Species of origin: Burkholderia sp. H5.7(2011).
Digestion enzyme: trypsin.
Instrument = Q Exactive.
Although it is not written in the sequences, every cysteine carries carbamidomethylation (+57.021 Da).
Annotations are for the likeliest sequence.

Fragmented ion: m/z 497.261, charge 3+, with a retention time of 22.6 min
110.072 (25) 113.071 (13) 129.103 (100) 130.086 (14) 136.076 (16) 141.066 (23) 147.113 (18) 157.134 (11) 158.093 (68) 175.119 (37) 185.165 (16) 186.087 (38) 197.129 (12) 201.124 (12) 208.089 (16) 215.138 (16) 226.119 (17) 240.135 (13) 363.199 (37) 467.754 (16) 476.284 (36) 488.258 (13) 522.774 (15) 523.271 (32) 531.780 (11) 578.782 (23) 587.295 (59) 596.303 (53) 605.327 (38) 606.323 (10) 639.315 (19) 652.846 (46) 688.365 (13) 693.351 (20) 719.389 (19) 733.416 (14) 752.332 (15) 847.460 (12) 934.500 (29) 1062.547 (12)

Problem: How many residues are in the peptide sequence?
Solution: It has 13 residues.

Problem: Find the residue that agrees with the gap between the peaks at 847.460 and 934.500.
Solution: Here the gap is 87.040, a match for serine (S) with its residue mass of 87.032.

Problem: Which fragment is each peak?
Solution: 175.119: y1 +R, 363.199: y3 +ST, 476.284: y4 +I, 605.327: y5 +E, 733.416: y6 +K, 847.460: y7 +N, 934.500: y8 +S, 467.754: y8^2, 1062.547: y9 +Q, 531.780: y9^2, 596.303: y10^2 +E, 652.846: y11^2 +I, 688.365: y12^2 +A, 186.087: b2 +NA, 522.774: y9-H2O^2, 523.271: y9-NH3^2, 587.295: y10-H2O^2, 158.093: a2, 201.124: IS internal

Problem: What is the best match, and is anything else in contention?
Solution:
#1 NAIEQSNKEISTR: 99%

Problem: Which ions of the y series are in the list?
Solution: y1, y3, y4, y5, y6, y7, y8, y9, y10, y11 and y12.

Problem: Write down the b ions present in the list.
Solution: b2.

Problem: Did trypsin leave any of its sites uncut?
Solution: 1, C-terminal to K8.

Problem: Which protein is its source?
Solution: Nucleotide-binding protein DM43_5376 (DM43_5376, A0AA89CEC2, Burkholderia cepacia), residues 17 to 29 (shared; other genes: 7).